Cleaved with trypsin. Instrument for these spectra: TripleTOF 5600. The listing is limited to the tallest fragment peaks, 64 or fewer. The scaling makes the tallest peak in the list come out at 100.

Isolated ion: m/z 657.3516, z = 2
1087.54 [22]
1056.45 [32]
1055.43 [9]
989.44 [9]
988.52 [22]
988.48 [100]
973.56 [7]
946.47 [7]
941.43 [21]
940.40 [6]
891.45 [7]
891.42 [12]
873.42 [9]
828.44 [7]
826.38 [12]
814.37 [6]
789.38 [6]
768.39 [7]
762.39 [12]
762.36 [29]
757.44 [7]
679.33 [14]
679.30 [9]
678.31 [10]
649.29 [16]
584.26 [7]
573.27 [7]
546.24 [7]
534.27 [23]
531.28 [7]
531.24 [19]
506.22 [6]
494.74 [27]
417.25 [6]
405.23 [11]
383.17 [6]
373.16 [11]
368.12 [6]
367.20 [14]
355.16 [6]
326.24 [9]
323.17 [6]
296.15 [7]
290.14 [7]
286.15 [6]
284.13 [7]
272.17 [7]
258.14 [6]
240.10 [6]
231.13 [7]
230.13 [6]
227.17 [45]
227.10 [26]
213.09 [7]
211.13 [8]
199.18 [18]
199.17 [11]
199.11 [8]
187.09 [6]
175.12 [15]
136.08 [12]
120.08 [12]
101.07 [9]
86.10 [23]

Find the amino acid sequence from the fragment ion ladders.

In neutral form, the 2+ precursor at m/z 657.3516 has a mass of 1312.689 Da.

From the C-terminus, the y series, with water plus one proton (19.018) as its origin:
y1 175.12: +156.10 = R
y3 405.23: +230.11 = a gap consistent with E + T, or M + V
y4 534.27: +129.04 = E
y5 649.29: +115.02 = D
y6 762.39: +113.10 = L/I
y7 891.42: +129.03 = E
y8 988.48: +97.06 = P
y9 1087.54: +99.06 = V
What remains between the final y ion and the whole peptide (MH+)? 226.16 = a gap consistent with L/I + L/I

b series | from N-terminus | start H+ (1.007):
b2 227.17: +226.16 = a gap consistent with L/I + L/I
b3 326.24: +99.07 = V

Reading, N- to C-terminus: [226.16]VPELDE[230.11]R (unresolved stretches are given as masses). I and L are not distinguished.

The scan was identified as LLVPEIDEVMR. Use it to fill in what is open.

226.16 Da is LL, whose residues add up to 226.168.
230.11 Da is VM, whose residues add up to 230.109.
Total: 1312.706 Da calculated, 1312.689 Da from the precursor.

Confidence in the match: firm
Assigned peaks: y8 at 988.48 | b2 at 227.17 | y8^2+ at 494.74 | int. PE at 227.10 | y4 at 534.27 | imm(L/I) at 86.10 | y9 at 1087.54 | a2 at 199.18 | y5 at 649.29 | y1 at 175.12 | y6 at 762.39 | y7 at 891.42 | y3 at 405.23 | b3 at 326.24 | y7-H2O at 873.42 | int. PE-CO at 199.11 | int. PEIDE at 584.26